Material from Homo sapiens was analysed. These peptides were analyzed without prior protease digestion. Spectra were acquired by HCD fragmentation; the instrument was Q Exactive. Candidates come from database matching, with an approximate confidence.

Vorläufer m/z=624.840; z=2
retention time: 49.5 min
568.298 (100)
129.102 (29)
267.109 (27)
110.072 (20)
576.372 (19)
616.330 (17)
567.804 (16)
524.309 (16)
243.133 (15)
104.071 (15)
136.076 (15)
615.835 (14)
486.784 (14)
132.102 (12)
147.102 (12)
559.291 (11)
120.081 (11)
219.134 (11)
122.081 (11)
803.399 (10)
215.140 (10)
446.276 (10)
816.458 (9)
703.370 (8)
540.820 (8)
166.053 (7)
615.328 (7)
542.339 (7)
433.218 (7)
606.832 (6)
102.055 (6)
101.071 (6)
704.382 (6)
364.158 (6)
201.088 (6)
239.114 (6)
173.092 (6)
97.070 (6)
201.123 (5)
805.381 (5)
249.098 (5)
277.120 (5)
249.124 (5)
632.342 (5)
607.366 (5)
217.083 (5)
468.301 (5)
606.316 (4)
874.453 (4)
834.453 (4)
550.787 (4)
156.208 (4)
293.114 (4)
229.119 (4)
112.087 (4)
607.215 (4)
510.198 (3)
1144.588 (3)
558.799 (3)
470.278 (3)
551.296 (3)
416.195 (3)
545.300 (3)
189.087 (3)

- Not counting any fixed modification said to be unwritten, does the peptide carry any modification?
  None to report.

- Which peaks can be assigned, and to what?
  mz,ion
132.102,y1 +L
446.276,y4 +ASR
632.342,y6 +GE
703.370,y7 +A
816.458,y8 +I
486.784,y9^2+ +R
551.296,y10^2+ +E
277.120,b2 +FE
433.218,b3 +R
803.399,b7
874.453,b8 +A
559.291,b10^2+ +SR
416.195,b3-NH3
550.787,b10-NH3^2+
249.124,a2
615.835,parent-H2O^2+
616.330,parent-NH3^2+
102.055,immonium E
112.087,immonium R-NH3
120.081,immonium F

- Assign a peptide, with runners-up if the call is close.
  FERIAGEASRL 0.98

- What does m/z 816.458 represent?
  m/z 816.458 is y8: the last 8 residues (IAGEASRL), charge 1+.

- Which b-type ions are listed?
  b2, b3, b7, b8 and b10.